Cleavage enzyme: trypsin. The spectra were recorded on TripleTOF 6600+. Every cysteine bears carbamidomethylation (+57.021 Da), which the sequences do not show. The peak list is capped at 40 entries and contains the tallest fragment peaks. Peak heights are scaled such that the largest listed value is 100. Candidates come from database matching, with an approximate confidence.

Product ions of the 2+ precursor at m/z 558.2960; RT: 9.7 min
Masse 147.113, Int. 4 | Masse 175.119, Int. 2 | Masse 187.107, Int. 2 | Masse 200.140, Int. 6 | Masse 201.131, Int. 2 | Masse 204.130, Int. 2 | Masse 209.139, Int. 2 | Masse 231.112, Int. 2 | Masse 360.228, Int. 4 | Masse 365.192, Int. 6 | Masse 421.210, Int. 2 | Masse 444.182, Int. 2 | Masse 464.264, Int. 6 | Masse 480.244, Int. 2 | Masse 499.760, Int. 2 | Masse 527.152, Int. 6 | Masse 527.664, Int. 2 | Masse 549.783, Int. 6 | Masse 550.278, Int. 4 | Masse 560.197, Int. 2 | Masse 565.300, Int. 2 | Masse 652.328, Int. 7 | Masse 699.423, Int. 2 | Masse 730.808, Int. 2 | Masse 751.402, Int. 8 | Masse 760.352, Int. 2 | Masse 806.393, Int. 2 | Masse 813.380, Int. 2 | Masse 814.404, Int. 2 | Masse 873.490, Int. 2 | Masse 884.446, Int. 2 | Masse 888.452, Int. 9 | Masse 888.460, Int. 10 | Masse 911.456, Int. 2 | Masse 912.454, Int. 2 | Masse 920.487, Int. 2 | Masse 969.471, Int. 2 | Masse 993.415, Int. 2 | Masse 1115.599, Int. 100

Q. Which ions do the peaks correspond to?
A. 147.113 -> y1 | 360.228 -> y4 | 652.328 -> y6 | 751.402 -> y7 | 888.460 -> y8 | 365.192 -> b3 | 464.264 -> b4 | 813.380 -> b7 | 912.454 -> b8 | 969.471 -> b9 | 187.107 -> y2-NH3 | 200.140 -> a2 | 549.783 -> p-NH3(2+)

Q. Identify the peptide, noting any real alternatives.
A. NIHVYEGVGK
Match confidence: 0.99
Other possibilities: nothing close

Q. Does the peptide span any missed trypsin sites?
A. None.